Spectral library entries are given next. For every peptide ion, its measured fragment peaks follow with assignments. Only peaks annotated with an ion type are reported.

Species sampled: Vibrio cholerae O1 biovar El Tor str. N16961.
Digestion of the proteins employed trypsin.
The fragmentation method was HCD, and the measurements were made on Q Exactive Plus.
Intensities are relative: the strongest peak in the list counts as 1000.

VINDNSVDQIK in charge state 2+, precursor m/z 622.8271
185.164 1000 "a2",
1032.491 849 "y9",
213.159 286 "b2",
918.448 252 "y8",
803.422 230 "y7",
503.281 200 "y4",
689.379 182 "y6",
1015.465 175 "y9-NH3",
147.112 128 "y1",
388.253 98 "y3",
602.349 94 "y5",
230.076 93 "ND internal",
1145.572 88 "y10",
129.102 74 "y1-H2O",
130.086 70 "y1-NH3",
371.226 61 "y3-NH3",
260.195 60 "y2",
327.202 50 "b3",
228.133 48 "IN internal",
1014.486 45 "y9-H2O",
786.394 44 "y7-NH3",
370.243 44 "y3-H2O",
901.430 43 "y8-NH3",
215.101 42 "VD internal",
244.091 40 "DQ internal",
344.118 37 "NDN internal",
431.150 34 "NDNS internal",
202.081 33 "NS internal",
187.107 33 "SV internal",
169.096 32 "SV-H2O internal",
343.159 29 "IND internal",
442.226 23 "b4",
184.070 23 "NS-H2O internal"
Confidence: very strong, 99%